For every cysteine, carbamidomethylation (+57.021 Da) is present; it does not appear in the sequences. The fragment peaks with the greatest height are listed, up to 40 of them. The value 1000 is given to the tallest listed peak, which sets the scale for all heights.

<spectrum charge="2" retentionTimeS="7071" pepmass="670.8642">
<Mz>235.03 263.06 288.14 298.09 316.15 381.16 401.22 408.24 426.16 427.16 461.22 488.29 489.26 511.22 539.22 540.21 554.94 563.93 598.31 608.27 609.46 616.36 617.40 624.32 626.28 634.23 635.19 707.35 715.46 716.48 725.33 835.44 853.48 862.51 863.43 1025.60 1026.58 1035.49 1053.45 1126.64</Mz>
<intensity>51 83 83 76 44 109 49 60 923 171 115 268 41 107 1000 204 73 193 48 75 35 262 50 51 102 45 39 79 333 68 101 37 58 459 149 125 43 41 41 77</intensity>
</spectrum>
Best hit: DVTYFVQSLLR
How sure: 99%
Bonds covered: 8 of 10
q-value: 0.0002
Organism: Schizosaccharomyces pombe
Fragment annotation: y3 401.22 | y4 488.29 | y5 616.36 | y6 715.46 | y7 862.51 | y8 1025.60 | y9 1126.64 | y9(2+) 563.93 | b3 316.15 | b5 626.28 | b6 725.33 | b7 853.48 | b9 1053.45 | y9-H2O(2+) 554.94 | b3-H2O 298.09 | b4-H2O 461.22 | b5-H2O 608.27 | b6-H2O 707.35 | b7-H2O 835.44 | b9-H2O 1035.49 | a3 or y2 288.14 | y4 13C 489.26 | b5-H2O 13C 609.46 | y5 13C 617.40 | y6 13C 716.48 | y7 13C 863.43 | y8 13C 1026.58

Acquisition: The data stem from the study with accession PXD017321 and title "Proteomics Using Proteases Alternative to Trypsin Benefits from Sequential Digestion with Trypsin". The sample was taken from Schizosaccharomyces pombe OY26. Instrument used: LTQ Orbitrap Elite. Fragmentation used: CID. Fragment masses are of low resolution, good to about 0.5 m/z.